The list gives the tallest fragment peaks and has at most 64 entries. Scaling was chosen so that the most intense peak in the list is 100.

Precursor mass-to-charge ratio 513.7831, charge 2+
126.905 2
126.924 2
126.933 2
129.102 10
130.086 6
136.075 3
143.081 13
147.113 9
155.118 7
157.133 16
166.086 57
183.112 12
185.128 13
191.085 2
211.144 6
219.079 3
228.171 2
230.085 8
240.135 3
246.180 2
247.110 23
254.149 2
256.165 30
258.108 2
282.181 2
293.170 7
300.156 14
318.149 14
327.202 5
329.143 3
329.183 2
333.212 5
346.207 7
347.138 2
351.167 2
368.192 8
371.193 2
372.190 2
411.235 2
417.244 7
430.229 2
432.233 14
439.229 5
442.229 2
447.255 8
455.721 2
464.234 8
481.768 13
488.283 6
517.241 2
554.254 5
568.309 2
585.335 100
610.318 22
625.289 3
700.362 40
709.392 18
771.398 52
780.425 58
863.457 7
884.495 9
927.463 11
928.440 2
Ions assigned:
mz,ion
147.113,y1 +K
346.207,y3 +QA
417.244,y4 +A
488.283,y5 +A
585.335,y6 +P
293.170,y6++
700.362,y7 +D
771.398,y8 +A
143.081,b2 +AA
256.165,b3 +I
327.202,b4 +A
442.229,b5 +D
610.318,b7 +PA
129.102,y1-H2O
130.086,y1-NH3
329.183,y3-NH3
568.309,y6-NH3
228.171,a3
157.133,internal-AI-CO
185.128,internal-AI
240.135,internal-PAA
300.156,internal-IAD
368.192,internal-PAAQ
371.193,internal-AIAD
439.229,internal-PAAQA
Assignment: AAIADPAAQAK
Match confidence: 0.99
Alternatives: none in contention
PTMs: none; Molecular formula: C44H75N13O15; Theoretical neutral mass: 1025.5506 Da; Matched intensity: 54%; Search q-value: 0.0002; Source protein: Myosin-10 (Myh10, A0A2B4SU04); Organism: Stylophora pistillata; Measured neutral mass: 1025.552 Da; Residues whose order the peaks leave open: Q9-A10
Apparently also in the isolation window: VM(+15.99)AVYNSVK, charge 2, m/z 513.76; its peaks: y2 246.180, b2 247.110, b3 318.149, y3 333.212, y4 447.255, y7 780.425, y8 927.463

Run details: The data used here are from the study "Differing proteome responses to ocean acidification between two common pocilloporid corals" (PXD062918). Origin (species): Stylophora pistillata. Recorded for this sample: material: whole body tissue; treatment: seawater pCO2 ~940 ppm; time: 62 days; medium: seawater at 28 C; method: Q Exactive HF, label-free. Cleaved with trypsin. The technique used to fragment the peptides was HCD.